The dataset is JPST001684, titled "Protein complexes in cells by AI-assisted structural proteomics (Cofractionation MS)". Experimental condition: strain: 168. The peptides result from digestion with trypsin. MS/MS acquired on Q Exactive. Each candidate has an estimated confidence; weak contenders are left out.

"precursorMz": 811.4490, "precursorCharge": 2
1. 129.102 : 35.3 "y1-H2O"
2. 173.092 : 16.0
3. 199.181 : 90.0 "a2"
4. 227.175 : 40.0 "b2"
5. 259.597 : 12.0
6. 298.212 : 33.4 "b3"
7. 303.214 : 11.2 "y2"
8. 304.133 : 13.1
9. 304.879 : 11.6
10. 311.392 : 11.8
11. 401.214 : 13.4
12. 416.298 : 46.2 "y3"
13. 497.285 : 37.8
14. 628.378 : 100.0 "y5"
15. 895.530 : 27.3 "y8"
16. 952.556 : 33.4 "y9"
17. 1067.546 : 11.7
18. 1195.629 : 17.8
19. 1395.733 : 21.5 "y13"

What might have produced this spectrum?
IIAEDQGPGIPDIRK
Estimated probability: 99%

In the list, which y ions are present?
y2, y3, y5, y8, y9 and y13.

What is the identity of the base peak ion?
For m/z 628.378, the assignment is y5: the last 5 residues (PDIRK), charge 1+.

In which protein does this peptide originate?
Serine/threonine-protein kinase RsbT (rsbT, P42411), residues 74 to 88.

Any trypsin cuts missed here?
1 left uncut: after R14.